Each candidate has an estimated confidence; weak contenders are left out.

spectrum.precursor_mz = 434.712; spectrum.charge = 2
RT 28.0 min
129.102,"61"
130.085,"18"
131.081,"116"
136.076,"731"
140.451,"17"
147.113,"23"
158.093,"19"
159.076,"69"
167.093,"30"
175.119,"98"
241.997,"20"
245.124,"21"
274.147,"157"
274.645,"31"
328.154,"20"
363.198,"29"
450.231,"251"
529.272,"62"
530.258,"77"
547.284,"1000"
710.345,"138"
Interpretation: SAYPSTSR
Est. probability: 0.99
Share of listed intensity explained: 93%
Bond coverage: 5 of 7
From protein: Paternally-expressed gene 3 protein (PEG3, Q9GZU2)
Protein positions: 280-287
Neutral mass: 867.409 Da
Residues the ladder does not order: S1-A2, T6-S7
Identified fragments: 547.284 -> y5, 136.076 -> immonium Y, 450.231 -> y4, 274.147 -> y5(2+), 710.345 -> y6, 131.081 -> a2, 175.119 -> y1, 530.258 -> y5-NH3, 159.076 -> b2, 529.272 -> y5-H2O, 363.198 -> y3, 245.124 -> y2-NH3, 158.093 -> y1-NH3

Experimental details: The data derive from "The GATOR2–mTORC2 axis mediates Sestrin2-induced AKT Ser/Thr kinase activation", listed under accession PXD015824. Biological source: Homo sapiens. Sample conditions: strain: HepG2; material: cell lysate; extract: anti-Flag pull-down; time: 24 h after adenovirus. Digest: trypsin. Peptides were fragmented with HCD and the spectra were recorded on Orbitrap Fusion.